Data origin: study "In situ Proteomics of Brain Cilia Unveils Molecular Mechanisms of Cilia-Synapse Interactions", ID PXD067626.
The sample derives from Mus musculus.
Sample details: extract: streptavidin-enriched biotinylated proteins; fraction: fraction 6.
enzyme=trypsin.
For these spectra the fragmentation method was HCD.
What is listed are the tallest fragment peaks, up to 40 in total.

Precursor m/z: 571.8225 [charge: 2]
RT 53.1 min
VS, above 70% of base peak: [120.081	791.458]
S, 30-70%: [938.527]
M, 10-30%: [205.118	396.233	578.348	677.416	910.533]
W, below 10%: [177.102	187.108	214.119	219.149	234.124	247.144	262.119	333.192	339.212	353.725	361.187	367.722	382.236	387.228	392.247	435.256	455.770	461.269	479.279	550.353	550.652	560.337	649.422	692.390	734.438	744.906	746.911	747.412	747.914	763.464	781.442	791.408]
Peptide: [+304.2071]-SSVVGGFVS (99%)
Molecular formula: C45[13C]7H84N10[15N]2O16 | Error: +0.1 ppm | Explained intensity: 84% | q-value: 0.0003 | Protein: Unconventional myosin-VI (Myo6, Q64331) | Residues: 218-226 | Taxon: Mus musculus
Annotation: b6 = 791.458, imm. F = 120.081, b7 = 938.527, b3 = 578.348, b4 = 677.416, a7 = 910.533, y2 = 205.118, b5 = 734.438, b2 = 479.279, int FV-CO = 219.149, a3 = 550.353, b3-H2O = 560.337, int GGF = 262.119, y2-H2O = 187.108, int VGGF = 361.187, int VGG = 214.119, b1 = 392.247, int FV = 247.144, a6 = 763.464, a4 = 649.422, b2-H2O = 461.269